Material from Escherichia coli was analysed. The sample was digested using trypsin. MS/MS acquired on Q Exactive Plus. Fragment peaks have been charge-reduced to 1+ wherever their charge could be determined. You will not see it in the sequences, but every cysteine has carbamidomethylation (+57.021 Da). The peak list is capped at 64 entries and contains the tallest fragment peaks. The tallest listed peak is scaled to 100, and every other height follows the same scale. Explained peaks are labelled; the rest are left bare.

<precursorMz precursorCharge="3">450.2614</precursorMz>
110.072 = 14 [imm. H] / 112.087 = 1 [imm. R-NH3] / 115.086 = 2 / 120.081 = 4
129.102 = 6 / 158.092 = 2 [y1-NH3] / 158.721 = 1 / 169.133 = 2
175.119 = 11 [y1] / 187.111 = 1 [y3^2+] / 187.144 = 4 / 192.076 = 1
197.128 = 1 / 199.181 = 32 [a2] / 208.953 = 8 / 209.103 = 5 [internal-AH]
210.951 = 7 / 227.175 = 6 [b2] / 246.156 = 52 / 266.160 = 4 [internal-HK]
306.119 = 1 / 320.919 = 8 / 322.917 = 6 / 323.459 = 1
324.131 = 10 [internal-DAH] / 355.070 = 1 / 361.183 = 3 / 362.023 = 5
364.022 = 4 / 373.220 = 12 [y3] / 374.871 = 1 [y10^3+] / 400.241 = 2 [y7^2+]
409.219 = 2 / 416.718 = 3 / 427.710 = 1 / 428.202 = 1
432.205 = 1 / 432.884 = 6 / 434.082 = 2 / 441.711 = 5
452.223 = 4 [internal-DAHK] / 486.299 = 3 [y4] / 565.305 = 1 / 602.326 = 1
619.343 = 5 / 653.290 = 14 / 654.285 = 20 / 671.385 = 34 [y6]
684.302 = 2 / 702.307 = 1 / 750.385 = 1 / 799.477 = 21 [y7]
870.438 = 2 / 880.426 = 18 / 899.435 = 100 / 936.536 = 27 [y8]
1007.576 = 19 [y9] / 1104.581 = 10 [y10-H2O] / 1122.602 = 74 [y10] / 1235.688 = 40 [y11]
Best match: LLDAHKGQLPTR
Reliability: 0.99
Monoisotopic mass: 1347.7623 Da; Precursor mass error: +0.1 ppm; Matched intensity: 52%; Bonds covered: 9 of 11; Species: Escherichia coli